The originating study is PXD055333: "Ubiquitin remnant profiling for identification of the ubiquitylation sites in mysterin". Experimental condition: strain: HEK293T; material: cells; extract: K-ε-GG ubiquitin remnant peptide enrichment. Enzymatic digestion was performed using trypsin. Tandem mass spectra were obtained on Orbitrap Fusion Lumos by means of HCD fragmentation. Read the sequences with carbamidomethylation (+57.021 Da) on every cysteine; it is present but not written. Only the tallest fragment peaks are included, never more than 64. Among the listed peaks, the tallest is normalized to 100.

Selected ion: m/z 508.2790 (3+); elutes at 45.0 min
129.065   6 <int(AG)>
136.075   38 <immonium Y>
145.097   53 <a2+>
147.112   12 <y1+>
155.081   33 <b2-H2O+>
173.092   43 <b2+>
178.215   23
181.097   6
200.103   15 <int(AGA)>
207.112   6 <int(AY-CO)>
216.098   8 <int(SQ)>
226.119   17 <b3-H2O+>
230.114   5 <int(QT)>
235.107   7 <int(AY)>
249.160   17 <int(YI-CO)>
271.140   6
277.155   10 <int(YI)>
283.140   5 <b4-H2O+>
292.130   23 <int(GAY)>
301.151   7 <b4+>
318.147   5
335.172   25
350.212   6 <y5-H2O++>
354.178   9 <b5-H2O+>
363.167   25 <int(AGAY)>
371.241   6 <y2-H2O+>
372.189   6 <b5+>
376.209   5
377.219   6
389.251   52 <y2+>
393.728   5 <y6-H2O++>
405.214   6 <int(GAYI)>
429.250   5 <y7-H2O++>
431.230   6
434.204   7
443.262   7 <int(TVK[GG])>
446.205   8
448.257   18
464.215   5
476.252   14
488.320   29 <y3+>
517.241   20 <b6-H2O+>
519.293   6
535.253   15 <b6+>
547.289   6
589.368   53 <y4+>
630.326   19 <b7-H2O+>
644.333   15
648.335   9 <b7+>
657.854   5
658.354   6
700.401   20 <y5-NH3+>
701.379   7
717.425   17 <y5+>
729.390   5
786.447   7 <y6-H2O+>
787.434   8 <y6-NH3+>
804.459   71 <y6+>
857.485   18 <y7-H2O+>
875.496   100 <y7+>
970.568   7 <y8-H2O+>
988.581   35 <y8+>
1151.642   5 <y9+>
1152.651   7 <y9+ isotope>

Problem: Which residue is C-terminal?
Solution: It is lysine (K).

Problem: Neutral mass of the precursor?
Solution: Neutral mass = 3 × (m/z − 1.00728) = 1521.815 Da.

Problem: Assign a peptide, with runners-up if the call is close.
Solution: ATAGAYIASQTVK[GG]K
Posterior probability: 0.99
Could also be: none found

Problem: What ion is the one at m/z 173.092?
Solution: Peak m/z 173.092 -> b2+: the first 2 residues (AT), charge 1+.